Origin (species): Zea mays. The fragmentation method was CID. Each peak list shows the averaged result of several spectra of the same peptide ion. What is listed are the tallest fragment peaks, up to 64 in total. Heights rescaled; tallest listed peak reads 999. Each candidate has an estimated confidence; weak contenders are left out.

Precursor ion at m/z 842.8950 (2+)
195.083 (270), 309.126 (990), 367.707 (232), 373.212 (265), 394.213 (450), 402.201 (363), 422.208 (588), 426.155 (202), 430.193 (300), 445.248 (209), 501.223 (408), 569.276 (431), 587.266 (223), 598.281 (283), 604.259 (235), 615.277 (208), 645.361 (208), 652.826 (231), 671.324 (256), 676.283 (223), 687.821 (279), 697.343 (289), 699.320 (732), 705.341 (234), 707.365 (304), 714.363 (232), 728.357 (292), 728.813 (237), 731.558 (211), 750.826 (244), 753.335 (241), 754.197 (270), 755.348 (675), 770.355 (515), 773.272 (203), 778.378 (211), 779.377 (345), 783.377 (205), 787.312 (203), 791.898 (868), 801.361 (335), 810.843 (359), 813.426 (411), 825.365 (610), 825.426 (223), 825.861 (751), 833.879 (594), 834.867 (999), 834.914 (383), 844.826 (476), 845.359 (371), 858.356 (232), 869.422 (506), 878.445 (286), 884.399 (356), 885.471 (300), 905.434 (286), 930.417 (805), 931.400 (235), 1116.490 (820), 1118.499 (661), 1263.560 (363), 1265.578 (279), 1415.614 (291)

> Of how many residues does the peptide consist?
It contains 14 residues.

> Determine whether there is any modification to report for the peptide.
Modifications to report: none.

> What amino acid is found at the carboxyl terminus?
Arginine (R)

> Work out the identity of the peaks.
373.212 is y3+, 801.361 is y7+, 930.417 is y8+, 1116.490 is y9+, 1263.560 is y10+, 195.083 is b2+, 309.126 is b3+, 422.208 is b4+, 569.276 is b5+, 755.348 is b6+, 884.399 is b7+, 783.377 is y7-H2O+, 394.213 is a4+, 833.879 is precursor-H2O++

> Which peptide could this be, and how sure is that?
GHNIFWENQDATPR (99%)

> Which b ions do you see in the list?
b2, b3, b4, b5, b6 and b7.

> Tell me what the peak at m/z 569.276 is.
m/z 569.276 is identified as b5+, representing the first 5 residues (GHNIF), charge 1+.

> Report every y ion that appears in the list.
y3, y7, y8, y9 and y10.